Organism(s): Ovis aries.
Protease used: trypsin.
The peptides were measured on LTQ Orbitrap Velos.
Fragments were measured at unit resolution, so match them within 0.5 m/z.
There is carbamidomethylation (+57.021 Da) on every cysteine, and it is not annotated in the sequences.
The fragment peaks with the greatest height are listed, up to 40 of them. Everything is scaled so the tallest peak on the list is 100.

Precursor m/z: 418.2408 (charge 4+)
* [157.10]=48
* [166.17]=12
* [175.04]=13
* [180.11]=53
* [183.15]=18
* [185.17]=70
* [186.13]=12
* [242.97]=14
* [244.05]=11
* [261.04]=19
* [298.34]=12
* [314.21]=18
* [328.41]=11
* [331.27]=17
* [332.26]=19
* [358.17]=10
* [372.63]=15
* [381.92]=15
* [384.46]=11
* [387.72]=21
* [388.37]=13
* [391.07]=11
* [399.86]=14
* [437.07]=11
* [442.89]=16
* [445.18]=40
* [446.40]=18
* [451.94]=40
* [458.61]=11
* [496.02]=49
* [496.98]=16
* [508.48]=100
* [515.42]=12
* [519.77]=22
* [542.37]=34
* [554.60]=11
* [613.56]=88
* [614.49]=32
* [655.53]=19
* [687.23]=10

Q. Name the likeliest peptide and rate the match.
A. {"IALM(+15.99)PLLQAEKDRR": "99%"}

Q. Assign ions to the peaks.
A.
ion	m/z
y8++	508.48
y10++	613.56
b2+	185.17
y12+++	496.02
a2+ or y1-H2O+	157.10
y7++	451.94
b4+	445.18
b5+	542.37
b6+	655.53
y2-NH3+	314.21
y2+	331.27
y1+	175.04
b3+	298.34
y2++	166.17
y11+++	458.61
y11++	687.23

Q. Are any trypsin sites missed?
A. 2, on the C-terminal side of K11 and R13.

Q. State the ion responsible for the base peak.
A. The peak at m/z 508.48 belongs to y8++, i.e. the last 8 residues (LQAEKDRR), charge 2+.